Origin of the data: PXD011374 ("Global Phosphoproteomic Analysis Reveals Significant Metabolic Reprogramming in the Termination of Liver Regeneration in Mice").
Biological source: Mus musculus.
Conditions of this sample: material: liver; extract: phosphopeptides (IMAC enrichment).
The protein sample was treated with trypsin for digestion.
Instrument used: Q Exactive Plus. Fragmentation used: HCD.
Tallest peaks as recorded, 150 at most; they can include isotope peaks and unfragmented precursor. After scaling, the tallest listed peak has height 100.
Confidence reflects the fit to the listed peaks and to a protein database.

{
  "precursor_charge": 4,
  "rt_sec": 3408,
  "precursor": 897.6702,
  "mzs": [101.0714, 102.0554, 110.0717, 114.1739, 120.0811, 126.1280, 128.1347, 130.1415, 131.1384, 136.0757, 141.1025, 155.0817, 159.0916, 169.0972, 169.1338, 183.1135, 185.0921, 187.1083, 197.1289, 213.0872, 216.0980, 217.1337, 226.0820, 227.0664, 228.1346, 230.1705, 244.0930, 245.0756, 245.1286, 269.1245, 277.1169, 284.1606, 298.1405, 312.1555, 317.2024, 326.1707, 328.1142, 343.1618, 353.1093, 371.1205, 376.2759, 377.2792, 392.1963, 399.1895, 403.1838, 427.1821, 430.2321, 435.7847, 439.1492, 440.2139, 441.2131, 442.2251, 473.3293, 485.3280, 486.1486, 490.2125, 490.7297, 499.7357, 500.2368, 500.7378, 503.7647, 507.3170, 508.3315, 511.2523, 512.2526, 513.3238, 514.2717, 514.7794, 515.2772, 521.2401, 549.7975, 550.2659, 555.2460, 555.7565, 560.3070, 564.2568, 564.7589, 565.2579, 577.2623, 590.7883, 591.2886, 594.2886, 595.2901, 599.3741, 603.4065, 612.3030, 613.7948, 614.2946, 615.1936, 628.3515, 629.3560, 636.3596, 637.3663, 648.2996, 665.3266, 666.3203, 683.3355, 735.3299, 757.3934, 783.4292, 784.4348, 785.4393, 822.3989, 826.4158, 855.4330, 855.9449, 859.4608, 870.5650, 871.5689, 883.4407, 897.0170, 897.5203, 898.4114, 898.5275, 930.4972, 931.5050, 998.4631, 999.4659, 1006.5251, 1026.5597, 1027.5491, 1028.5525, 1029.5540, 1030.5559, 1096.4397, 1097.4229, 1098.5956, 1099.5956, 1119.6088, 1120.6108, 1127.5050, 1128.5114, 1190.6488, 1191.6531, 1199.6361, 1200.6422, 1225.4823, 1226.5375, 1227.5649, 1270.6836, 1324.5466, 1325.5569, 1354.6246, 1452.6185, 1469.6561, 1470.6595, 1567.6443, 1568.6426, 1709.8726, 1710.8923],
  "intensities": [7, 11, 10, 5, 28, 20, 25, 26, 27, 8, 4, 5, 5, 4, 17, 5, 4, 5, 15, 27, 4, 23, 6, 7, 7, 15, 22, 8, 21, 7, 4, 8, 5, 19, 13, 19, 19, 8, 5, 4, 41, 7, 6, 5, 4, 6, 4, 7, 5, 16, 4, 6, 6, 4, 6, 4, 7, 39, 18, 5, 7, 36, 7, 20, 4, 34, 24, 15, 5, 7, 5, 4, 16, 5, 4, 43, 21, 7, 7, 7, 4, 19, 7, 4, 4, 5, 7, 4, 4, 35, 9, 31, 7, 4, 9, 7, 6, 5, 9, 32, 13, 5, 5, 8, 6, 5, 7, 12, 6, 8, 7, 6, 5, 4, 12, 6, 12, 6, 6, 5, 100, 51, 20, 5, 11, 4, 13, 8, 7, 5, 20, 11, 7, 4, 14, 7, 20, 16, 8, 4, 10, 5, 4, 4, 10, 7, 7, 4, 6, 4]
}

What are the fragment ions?
376.2759 y1, 507.3170 y2, 636.3596 y3, 783.4292 y4, 930.4972 y5, 1027.5491 y6, 1098.5956 y7, 549.7975 y7++, 1199.6361 y8, 1709.8726 y13, 317.2024 b1, 513.3238 b3, 628.3515 b4, 757.3934 b5, 1096.4397 b8, 1225.4823 b9, 1324.5466 b10, 1452.6185 b11, 1567.6443 b12, 826.4158 b6-H3PO4, 883.4407 b7-H3PO4, 998.4631 b8-H3PO4, 1127.5050 b9-H3PO4, 1354.6246 b11-H3PO4, 1469.6561 b12-H3PO4, 485.3280 a3, 141.1025 int AP-CO, 169.0972 int AP, 169.1338 int PV-CO, 185.0921 int DP-CO, 197.1289 int PV, 213.0872 int DP, 216.0980 int QD-CO, 217.1337 int PF-CO, 227.0664 int DE-H2O, 228.1346 int VQ, 244.0930 int QD, 245.0756 int DE, 245.1286 int PF, 277.1169 int FE, 312.1555 int PVD, 326.1707 int PVE, 328.1142 int DPD, 343.1618 int VQD, 392.1963 int PFF, 427.1821 int DPDV, 440.2139 int VQDP, 511.2523 int PVENA, 521.2401 int PFFE, 612.3030 int PVENAT, 101.0714 imm(Q), 102.0554 imm(E), 120.0811 imm(F), 230.1705 tag ion, 126.1280 tag reporter, 128.1347 tag reporter, 130.1415 tag reporter, 131.1384 tag reporter, 377.2792 y1 M+1, 441.2131 int VQDP M+1, 512.2526 int PVENA M+1, 629.3560 b4 M+1, 637.3663 y3 M+1, 784.4348 y4 M+1, 785.4393 y4 M+2, 931.5050 y5 M+1, 999.4659 b8-H3PO4 M+1, 1028.5525 y6 M+1, 1029.5540 y6 M+2, 1030.5559 y6 M+3, 1099.5956 y7 M+1, 1128.5114 b9-H3PO4 M+1, 1200.6422 y8 M+1, 1325.5569 b10 M+1, 1470.6595 b12-H3PO4 M+1, 1568.6426 b12 M+1

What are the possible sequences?
[+229.1629]-SPVDES[+79.9663]GDEVQDPDVPVENATAPFFEMK[+229.1629]
Est. probability: 0.99
Other contenders: n/a

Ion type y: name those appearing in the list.
y1, y2, y3, y4, y5, y6, y7, y8 and y13.

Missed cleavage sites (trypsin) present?
None.

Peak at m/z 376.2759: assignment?
Ion y1 is the peak at m/z 376.2759: the last residue (K), charge 1+.